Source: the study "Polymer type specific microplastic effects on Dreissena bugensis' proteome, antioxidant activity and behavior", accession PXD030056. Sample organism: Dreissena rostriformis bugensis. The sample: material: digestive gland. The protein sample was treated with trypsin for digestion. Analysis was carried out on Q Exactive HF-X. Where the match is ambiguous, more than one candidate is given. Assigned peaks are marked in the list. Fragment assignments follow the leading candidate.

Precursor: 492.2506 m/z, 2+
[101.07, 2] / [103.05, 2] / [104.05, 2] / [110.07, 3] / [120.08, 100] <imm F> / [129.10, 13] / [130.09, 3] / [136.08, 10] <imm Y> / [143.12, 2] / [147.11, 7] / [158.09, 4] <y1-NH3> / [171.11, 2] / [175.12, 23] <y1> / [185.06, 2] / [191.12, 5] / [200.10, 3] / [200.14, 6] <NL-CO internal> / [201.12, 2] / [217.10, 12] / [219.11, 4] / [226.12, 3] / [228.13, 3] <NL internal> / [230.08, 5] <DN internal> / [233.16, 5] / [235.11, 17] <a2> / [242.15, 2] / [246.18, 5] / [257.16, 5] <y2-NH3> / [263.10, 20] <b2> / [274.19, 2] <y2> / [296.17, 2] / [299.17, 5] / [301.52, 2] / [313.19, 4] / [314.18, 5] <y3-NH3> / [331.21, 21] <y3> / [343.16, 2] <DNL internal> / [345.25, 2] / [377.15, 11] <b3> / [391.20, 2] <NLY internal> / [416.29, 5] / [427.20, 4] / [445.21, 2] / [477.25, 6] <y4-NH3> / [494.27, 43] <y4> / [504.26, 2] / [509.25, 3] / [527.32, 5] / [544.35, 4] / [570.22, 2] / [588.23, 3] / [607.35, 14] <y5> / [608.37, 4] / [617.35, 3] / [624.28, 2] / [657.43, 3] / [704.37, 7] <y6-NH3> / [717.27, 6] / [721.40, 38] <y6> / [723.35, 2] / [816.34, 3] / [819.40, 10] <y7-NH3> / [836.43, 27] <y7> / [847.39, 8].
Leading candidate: FDNLYGVR
P(correct): 0.99
Mods: none
Molecular formula: C45H66N12O13
Calculated mass: 982.4872 Da
Precursor mass error: -0.6 ppm
Cleavages seen: 7 of 7
Source protein: Adenosylhomocysteinase (DPMN_193102, A0A9D3Y3L3)
Observed mass: 982.487 Da
Residues the ladder does not order: none